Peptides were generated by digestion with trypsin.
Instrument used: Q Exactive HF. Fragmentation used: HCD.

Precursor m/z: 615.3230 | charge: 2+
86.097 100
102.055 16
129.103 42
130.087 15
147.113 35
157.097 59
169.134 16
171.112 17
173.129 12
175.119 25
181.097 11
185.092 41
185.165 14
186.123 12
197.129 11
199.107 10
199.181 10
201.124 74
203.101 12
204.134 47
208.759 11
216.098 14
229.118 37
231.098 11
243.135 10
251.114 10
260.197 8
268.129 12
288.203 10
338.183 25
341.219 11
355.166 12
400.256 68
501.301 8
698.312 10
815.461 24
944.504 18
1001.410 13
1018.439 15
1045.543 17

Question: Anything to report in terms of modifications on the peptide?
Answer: None.

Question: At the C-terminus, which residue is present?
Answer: K (lysine).

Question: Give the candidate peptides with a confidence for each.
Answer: SPTESINTPVGK (confident)

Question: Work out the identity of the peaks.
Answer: 86.097 [Imm-L/I] | 102.055 [Imm-E] | 129.103 [y(1)-H2O] | 130.087 [y(1)-NH3] | 147.113 [y(1)] | 157.097 [a(2)] | 169.134 [internal PV-CO] | 171.112 [internal PT-CO] | 173.129 [internal SI-CO] | 181.097 [internal PT-H2O] | 185.092 [b(2)] | 186.123 [y(2)-H2O] | 197.129 [internal PV] | 199.107 [internal PT] | 201.124 [internal SI] | 203.101 [internal TE-CO] | 204.134 [y(2)] | 216.098 [internal NT] | 231.098 [internal TE] | 268.129 [b(3)-H2O] | 400.256 [y(4)] | 501.301 [y(5)] | 815.461 [y(8)] | 944.504 [y(9)] | 1045.543 [y(10)]

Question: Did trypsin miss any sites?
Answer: None.

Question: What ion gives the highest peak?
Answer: At m/z 86.097 the ion is Imm-L/I, which denotes the immonium ion of leucine or isoleucine.